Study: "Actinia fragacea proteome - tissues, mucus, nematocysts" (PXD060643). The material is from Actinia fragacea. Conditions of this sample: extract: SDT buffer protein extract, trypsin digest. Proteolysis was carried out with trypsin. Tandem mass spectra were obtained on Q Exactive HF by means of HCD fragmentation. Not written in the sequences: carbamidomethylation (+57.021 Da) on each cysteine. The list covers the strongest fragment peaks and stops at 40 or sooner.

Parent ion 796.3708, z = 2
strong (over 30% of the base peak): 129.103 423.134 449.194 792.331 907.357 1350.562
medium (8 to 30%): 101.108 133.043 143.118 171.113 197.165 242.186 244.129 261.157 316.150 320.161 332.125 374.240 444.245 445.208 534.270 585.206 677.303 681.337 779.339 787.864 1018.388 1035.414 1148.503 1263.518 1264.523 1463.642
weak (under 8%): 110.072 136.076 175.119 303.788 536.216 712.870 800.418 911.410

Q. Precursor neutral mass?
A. 1590.727 Da, calculated as (m/z − 1.00728) × 2.

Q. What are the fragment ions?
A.
y1	175.119
y3	449.194
y5	677.303
y6	792.331
y7	907.357
y8	1035.414
y9	1148.503
y10	1263.518
y11	1350.562
y12	1463.642
b2	242.186
b4	444.245
b7	800.418
y8-17	1018.388
a1	101.108
precursor-17^2	787.864
internal-ISD	316.150
imm. C(cam)	133.043
y10+i	1264.523

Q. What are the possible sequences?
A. KISDLQN[+0.9840]DLDNCR, 0.99

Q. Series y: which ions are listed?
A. y1, y3, y5, y6, y7, y8, y9, y10, y11 and y12.

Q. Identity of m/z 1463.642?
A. The m/z 1463.642 peak is y12, meaning the last 12 residues (ISDLQNDLDNCR), charge 1+.

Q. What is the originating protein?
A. Major antigen-like (LOC116302485, A0A6P8ILG1, Actinia tenebrosa), residues 2488 to 2500.

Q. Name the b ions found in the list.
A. b2, b4 and b7.